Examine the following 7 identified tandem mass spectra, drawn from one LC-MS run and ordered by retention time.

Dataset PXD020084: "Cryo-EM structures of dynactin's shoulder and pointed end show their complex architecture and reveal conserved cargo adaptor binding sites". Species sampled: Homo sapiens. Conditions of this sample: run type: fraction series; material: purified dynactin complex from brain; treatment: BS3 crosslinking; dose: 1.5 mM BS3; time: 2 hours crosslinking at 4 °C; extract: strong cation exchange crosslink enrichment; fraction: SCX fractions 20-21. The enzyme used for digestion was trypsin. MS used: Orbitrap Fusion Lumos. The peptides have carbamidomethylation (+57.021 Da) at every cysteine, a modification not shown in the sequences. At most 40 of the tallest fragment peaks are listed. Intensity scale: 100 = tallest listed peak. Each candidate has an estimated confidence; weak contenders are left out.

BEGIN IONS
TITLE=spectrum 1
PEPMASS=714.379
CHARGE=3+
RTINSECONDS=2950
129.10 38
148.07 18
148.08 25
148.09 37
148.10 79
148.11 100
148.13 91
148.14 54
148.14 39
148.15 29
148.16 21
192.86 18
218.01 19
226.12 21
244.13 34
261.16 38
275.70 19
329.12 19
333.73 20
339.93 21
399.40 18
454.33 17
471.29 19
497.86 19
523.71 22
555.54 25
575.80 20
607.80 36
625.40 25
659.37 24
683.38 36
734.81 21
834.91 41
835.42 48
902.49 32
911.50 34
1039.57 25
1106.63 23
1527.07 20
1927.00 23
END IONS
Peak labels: 261.16: y2 +NK, 659.37: y6, 902.49: y8 +DK, 683.38: b6, 911.50: b8 +LD, 834.91: b15(2+), 129.10: y1-H2O, 244.13: y2-NH3, 835.42: b15(2+) M+1
Peptide: IALRNDLDQAEDKADVLNK
Certainty: fairly high, 90%
Protein: Rab GTPase-activating protein 1-like, isoform 10 (RABGAP1L, B7ZAP0); Precursor neutral mass: 2140.115 Da

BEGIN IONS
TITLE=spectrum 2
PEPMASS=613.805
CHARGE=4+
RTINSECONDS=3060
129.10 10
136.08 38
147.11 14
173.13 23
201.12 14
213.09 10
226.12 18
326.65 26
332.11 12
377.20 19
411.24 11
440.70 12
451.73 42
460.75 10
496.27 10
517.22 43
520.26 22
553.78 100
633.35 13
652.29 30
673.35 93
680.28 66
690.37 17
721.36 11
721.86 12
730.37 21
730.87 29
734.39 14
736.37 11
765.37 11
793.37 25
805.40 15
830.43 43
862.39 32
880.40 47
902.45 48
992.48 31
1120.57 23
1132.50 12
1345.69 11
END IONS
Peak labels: 147.11: y1 +K, 690.37: y6, 805.40: y7 +D, 902.45: y8 +P, 451.73: y8(2+), 1132.50: y10 +DD, 736.37: b7, 460.75: b9(2+) +LA, 496.27: b10(2+) +A, 553.78: b11(2+) +D, 129.10: y1-H2O, 673.35: y6-NH3, 793.37: y15-H2O(2+), 332.11: int(TDD)
Peptide: HKIGNEGLAADLTDDPDTEEALK
Certainty: fairly high, 90%
Protein: Striatin-3 (STRN3, Q13033); Precursor neutral mass: 2451.191 Da

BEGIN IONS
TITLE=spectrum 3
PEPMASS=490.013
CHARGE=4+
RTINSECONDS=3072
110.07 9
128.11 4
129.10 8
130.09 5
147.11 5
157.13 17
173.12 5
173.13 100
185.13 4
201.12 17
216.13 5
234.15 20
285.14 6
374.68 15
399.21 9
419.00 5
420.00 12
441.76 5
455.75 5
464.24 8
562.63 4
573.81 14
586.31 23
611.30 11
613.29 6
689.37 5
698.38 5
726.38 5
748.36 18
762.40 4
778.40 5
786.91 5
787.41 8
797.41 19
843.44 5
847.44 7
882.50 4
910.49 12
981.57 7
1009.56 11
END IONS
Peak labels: 147.11: y1 +K, 234.15: y2 +S, 464.24: y4 +TE, 611.30: y5 +F, 748.36: y6 +H, 374.68: y6(2+), 847.44: y7 +V, 843.44: y14(2+), 562.63: y14(3+), 586.31: y15(3+) +A, 201.12: b2 +SI, 129.10: y1-H2O, 130.09: y1-NH3, 216.13: y2-H2O, 173.13: a2, 157.13: int(IA-CO), 185.13: int(IA), 285.14: int(HF), 110.07: imm. H
Peptide: SIAIMRPNNLVHFTESK
Certainty: high, 99%
Protein: E3 ubiquitin-protein ligase UBR4 (UBR4, Q5T4S7); Precursor neutral mass: 1956.023 Da

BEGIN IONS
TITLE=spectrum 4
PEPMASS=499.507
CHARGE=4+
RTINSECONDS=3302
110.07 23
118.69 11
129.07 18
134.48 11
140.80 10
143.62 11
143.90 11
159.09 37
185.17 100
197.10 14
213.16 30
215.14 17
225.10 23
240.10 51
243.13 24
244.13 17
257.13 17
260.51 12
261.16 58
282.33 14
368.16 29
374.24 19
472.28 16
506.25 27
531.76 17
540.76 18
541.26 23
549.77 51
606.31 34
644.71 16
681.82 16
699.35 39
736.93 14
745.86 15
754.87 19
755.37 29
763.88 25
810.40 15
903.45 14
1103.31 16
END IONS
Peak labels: 261.16: y2 +NK, 374.24: y3 +I, 506.25: y8(2+), 549.77: y9(2+) +S, 606.31: y10(2+) +I, 699.35: y11(2+) +W, 213.16: b2 +VL, 541.26: b13(3+), 244.13: y2-NH3, 540.76: y9-H2O(2+), 754.87: y12-NH3(2+), 185.17: a2, 197.10: int(SH-CO), 215.14: int(LE-CO), 225.10: int(SH), 243.13: int(LE), 257.13: int(QQ), 110.07: imm. H, 159.09: imm. W, 755.37: y12-NH3(2+) M+1
Peptide: VLEQQWISHTFDHINK
Certainty: fairly high, 90%
Protein: E3 ubiquitin-protein ligase UBR3 (UBR3, Q6ZT12); Precursor neutral mass: 1993.999 Da

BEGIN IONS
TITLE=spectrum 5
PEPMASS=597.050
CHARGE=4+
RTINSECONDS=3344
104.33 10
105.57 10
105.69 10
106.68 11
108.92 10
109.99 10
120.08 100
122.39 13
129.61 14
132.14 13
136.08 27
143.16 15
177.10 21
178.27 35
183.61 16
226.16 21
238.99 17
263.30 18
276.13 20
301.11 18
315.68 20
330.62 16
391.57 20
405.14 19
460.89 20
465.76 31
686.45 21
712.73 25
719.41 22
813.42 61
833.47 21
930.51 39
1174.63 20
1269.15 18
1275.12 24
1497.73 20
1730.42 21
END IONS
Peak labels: 719.41: y6, 833.47: y7 +N, 930.51: y8 +P, 465.76: y8(2+), 813.42: y13(2+), 276.13: b3 +AGF, 226.16: y2-H2O, 301.11: int(GDQ), 120.08: imm. F, 136.08: imm. Y
Peptide: AGFAGDQIPKYCFPNYVGRPK
Certainty: fairly high, 90%
Precursor neutral mass: 2384.171 Da

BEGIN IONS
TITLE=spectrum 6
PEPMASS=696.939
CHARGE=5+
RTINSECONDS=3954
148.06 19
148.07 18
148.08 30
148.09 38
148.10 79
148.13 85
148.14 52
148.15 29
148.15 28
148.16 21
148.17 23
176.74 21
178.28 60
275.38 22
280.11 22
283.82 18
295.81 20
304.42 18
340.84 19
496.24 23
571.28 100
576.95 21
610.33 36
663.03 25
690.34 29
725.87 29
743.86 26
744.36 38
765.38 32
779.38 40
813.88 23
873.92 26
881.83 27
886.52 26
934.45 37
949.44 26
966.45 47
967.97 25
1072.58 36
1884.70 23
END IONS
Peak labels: 886.52: y8, 1072.58: y10 +GE, 610.33: y11(2+) +F, 690.34: y12(2+) +C, 725.87: y13(2+) +A, 571.28: b5, 743.86: b12(2+), 496.24: b12(3+), 779.38: b13(2+) +A, 966.45: b17(2+), 813.88: b14-H2O(2+), 744.36: b12(2+) M+1
Peptide: LRDADPILRCEM[Oxidation]ASTGEVACFGEGIHTAFLK
Certainty: fairly high, 90%
Protein: Carbamoyl-phosphate synthase [ammonia], mitochondrial (CPS1, P31327); Precursor neutral mass: 3479.659 Da

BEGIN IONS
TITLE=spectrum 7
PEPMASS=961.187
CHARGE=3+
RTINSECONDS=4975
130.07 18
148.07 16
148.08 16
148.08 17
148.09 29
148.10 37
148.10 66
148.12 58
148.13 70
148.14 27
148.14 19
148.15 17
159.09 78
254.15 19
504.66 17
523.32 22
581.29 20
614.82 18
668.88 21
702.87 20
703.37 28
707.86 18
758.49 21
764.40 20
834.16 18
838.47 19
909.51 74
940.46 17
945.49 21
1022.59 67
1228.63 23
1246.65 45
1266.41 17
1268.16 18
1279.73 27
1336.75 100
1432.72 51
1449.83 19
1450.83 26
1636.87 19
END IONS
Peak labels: 523.32: y4, 838.47: y7 +SLD, 909.51: y8 +A, 1022.59: y9 +L, 1279.73: y12 +GSI, 1336.75: y13 +G, 668.88: y13(2+), 1449.83: y14 +I, 1246.65: b11, 1432.72: b12 +W, 254.15: b3-H2O, 1228.63: b11-H2O, 614.82: b11-H2O(2+), 707.86: b12-H2O(2+), 159.09: imm. W, 1450.83: y14 M+1
Peptide: ISAPQERLYSTWIGGSILASLDTFKK
Certainty: fairly high, 90%
Precursor neutral mass: 2880.539 Da